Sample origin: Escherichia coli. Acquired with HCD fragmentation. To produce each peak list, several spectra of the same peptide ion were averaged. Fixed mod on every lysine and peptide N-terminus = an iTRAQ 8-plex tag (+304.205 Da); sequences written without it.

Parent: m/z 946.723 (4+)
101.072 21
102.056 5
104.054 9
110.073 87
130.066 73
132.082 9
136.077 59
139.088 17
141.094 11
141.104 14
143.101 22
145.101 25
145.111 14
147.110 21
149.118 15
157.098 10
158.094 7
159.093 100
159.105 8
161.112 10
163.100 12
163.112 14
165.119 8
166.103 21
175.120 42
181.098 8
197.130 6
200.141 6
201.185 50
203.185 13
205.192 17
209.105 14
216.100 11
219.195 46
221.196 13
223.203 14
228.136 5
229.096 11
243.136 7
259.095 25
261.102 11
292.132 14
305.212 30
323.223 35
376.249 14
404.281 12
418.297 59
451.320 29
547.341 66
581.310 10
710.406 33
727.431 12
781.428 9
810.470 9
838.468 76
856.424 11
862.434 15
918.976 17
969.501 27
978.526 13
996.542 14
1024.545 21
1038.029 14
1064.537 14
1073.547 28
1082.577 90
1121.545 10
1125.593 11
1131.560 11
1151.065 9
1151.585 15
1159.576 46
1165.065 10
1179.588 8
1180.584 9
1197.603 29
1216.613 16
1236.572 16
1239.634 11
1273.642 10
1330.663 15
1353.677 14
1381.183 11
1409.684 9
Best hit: LEYQWTNNIGDAHTIGTRPDN[+0.9840]GMLSLGVSYR (confidence 99%)
Modified residues: deamidation on N21; Formula: C158[13C]7H255N46[15N]O53S; Calculated monoisotopic mass: 3782.8629 Da; Bond coverage: 20 of 30; Protein match: Outer membrane protein A (ompA, P0A910); Location: 160-190; Species: Escherichia coli; Residues whose order the peaks leave open: G10-D11, G16-R18, P19-D20, G22-L24, S25-L26, G27-Y30
Interpreted peaks:
101.072 imm(Q)
102.056 imm(E)
104.054 imm(M)
110.073 imm(H)
136.077 imm(Y)
157.098 int GV
158.094 y(1)-NH3
159.093 imm(W)
175.120 y(1)
200.141 int NI-CO
209.105 int AH
216.100 int TN
228.136 int NI
229.096 int NN
292.132 int YQ
305.212 intact tag
418.297 b(1)
547.341 b(2)
581.310 y(5)
710.406 b(3)
781.428 y(7)
810.470 a(4)
838.468 b(4)
862.434 y(16)²⁺
918.976 y(17)²⁺
969.501 y(18)²⁺
996.542 a(5)
1024.545 b(5)
1038.029 y(19)²⁺
1073.547 y(20)²⁺
1082.577 y(10)
1125.593 b(6)
1151.065 y(22)-NH3²⁺
1151.585 y(22)-NH3²⁺ M+1
1159.576 y(22)²⁺
1179.588 y(11)-H2O
1180.584 y(11)-NH3
1197.603 y(11)
1239.634 b(7)
1353.677 b(8)
1409.684 y(13)